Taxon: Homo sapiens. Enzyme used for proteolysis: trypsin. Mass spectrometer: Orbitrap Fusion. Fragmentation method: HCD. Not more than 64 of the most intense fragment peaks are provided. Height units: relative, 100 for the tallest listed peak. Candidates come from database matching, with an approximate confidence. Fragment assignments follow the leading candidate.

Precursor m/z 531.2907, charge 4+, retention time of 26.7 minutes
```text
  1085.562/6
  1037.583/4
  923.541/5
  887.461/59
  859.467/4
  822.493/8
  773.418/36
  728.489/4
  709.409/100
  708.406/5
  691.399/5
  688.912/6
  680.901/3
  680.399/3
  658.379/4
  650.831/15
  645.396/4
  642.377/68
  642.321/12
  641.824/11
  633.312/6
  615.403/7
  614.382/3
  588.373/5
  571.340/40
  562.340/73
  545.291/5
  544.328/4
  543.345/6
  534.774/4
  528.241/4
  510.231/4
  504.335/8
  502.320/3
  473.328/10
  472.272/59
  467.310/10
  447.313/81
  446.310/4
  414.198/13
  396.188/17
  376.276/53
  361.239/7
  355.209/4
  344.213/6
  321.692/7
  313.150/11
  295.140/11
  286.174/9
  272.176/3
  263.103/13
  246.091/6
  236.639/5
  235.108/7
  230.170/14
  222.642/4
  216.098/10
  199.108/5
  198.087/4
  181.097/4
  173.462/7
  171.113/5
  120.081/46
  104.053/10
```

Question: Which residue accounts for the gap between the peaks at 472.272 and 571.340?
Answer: Delta = 99.068; match: valine (V) (residue mass 99.068).

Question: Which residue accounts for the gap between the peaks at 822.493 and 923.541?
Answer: The interval measures 101.048 and matches threonine (T), residue mass 101.048.

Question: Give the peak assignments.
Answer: 104.05 imm. M | 120.08 imm. F | 171.11 internal VA | 181.10 internal PT-H2O | 198.09 internal TN-H2O | 199.11 internal PT | 216.10 internal TN | 230.17 tag ion | 235.11 internal FD-CO | 246.09 internal MN | 263.10 internal FD | 295.14 internal NPT-H2O | 313.15 internal NPT | 344.21 b1 | 355.21 y4 2+ | 376.28 y1 | 414.20 internal PTNT | 447.31 y2 | 472.27 b2 | 543.35 a3 | 544.33 y3-H2O | 562.34 y3 | 571.34 b3 | 614.38 a4 | 642.38 b4 | 691.40 y4-H2O | 709.41 y4 | 773.42 b5 | 822.49 y5 | 859.47 a6 | 887.46 b6 | 923.54 y6 | 1037.58 y7 | 1085.56 b8

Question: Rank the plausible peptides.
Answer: (+229.16)-NQVAMNPTNTIFDAK(+229.16) - confident, 99%